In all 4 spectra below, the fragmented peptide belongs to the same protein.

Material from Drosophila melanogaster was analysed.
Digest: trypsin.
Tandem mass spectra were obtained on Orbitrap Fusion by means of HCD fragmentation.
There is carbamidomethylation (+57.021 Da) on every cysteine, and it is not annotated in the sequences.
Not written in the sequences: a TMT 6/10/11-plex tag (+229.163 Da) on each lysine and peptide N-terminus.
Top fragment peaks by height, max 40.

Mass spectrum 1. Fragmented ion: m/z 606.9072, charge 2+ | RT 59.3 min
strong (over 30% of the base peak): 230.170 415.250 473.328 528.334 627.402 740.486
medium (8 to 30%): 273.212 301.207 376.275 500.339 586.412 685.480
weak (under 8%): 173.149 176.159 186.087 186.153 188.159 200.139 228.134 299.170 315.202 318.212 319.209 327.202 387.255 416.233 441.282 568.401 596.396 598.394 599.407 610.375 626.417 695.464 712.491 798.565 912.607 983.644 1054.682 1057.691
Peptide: ANIVIPK (prob. 99%)
Peak assignments: y1+ 376.275; y2+ 473.328; y3+ 586.412; y4+ 685.480; y5+ 798.565; y6+ 912.607; b1+ 301.207; b2+ 415.250; b3+ 528.334; b4+ 627.402; b5+ 740.486; y3-H2O+ 568.401; b4-NH3+ 610.375; a1+ 273.212; a2+ 387.255; a3+ 500.339; a4+ 599.407; a5+ 712.491; precursor-NH3++ 598.394; NI-CO internal 200.139; NI internal 228.134; NIV internal 327.202; whole tag 230.170

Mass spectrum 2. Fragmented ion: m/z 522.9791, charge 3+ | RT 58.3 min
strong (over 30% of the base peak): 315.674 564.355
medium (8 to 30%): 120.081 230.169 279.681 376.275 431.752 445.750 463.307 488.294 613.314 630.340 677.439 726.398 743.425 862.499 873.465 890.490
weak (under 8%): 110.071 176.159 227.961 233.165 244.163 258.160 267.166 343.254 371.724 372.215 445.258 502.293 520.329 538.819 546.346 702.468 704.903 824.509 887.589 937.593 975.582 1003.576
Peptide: REDLFITSK (prob. 99%)
Peak assignments: y1+ 376.275; y2+ 463.307; y3+ 564.355; y4+ 677.439; y5+ 824.509; y6+ 937.593; b2++ 258.160; b3+ 630.340; b3++ 315.674; b4+ 743.425; b4++ 372.215; b5+ 890.490; b5++ 445.750; b6+ 1003.576; b6++ 502.293; y3-H2O+ 546.346; b3-NH3+ 613.314; b4-NH3+ 726.398; b5-NH3+ 873.465; a5+ 862.499; a6+ 975.582; immonium F 120.081; whole tag 230.169

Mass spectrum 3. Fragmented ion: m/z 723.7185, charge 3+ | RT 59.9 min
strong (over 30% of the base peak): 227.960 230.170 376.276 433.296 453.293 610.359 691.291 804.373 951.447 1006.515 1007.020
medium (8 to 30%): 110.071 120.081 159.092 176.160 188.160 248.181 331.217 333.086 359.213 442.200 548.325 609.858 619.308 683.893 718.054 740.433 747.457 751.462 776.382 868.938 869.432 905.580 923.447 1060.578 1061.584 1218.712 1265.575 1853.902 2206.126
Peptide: EGCDLFPTDKDGK (prob. 99%)
Peak assignments: y1+ 376.276; y2+ 433.296; y3+ 548.325; y4+ 905.580; y4++ 453.293; y7+ 1218.712; y7++ 609.858; b1+ 359.213; b4+ 691.291; b5+ 804.373; b6+ 951.447; b11++ 868.938; a1+ 331.217; a5+ 776.382; a6+ 923.447; precursor-NH3+++ 718.054; GCD internal 333.086; immonium F 120.081; whole tag 230.170

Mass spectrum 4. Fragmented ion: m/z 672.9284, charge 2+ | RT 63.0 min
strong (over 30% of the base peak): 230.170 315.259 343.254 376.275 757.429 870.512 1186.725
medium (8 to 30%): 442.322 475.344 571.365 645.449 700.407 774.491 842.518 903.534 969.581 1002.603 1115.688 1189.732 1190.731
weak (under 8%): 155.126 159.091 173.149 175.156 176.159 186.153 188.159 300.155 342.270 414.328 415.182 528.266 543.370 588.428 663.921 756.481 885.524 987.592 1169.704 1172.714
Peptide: LVEEGLVK (prob. 99%)
Peak assignments: y1+ 376.275; y2+ 475.344; y3+ 588.428; y4+ 645.449; y5+ 774.491; y6+ 903.534; y7+ 1002.603; b1+ 343.254; b2+ 442.322; b3+ 571.365; b4+ 700.407; b5+ 757.429; b6+ 870.512; b7+ 969.581; y5-H2O+ 756.481; y6-H2O+ 885.524; a1+ 315.259; a2+ 414.328; a3+ 543.370; a6+ 842.518; precursor-H2O++ 663.921; EGL internal 300.155; VEEG internal 415.182; whole tag 230.170

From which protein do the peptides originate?
Aldo-keto reductase 1B (Ar1, M9PF61).

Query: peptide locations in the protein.
REDLFITSK (105-113), EGCDLFPTDKDGK (153-165), LVEEGLVK (183-190), ANIVIPK (290-296).

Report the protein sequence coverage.
Sequence coverage: 37/350 residues, 11%.